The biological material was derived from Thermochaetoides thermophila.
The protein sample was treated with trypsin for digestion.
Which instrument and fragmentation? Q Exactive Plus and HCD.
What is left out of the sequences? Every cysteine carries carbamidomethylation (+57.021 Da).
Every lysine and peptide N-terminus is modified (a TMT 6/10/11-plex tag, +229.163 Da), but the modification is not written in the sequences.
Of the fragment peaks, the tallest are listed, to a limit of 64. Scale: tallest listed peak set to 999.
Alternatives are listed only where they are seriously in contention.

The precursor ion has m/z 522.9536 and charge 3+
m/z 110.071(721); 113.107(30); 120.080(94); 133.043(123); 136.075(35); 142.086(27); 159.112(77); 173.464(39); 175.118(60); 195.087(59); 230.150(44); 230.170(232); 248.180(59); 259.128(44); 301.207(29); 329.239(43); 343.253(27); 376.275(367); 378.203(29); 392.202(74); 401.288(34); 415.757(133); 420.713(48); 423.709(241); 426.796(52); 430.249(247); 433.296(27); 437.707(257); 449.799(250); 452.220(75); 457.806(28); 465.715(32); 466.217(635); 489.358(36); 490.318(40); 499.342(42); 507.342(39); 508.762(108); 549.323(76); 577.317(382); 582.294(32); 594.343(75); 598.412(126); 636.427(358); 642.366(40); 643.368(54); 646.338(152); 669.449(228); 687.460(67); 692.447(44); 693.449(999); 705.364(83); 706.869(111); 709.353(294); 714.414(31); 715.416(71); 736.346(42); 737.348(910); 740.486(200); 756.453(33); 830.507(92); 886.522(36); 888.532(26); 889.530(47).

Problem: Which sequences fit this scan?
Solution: {"AEFCHGLFK": 0.98}

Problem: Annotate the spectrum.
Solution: 376.275 (y1 +K), 636.427 (y3 +LF), 693.449 (y4 +G), 830.507 (y5 +H), 415.757 (y5(2+)), 301.207 (b1 +A), 430.249 (b2 +E), 577.317 (b3 +F), 737.348 (b4 +C), 437.707 (b5(2+) +H), 466.217 (b6(2+) +G), 549.323 (a3), 709.353 (a4), 195.087 (int(HG)), 110.071 (H immonium), 120.080 (F immonium), 133.043 (C(cam) immonium), 230.170 (tag ion)

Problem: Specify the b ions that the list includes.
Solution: b1, b2, b3, b4, b5 and b6.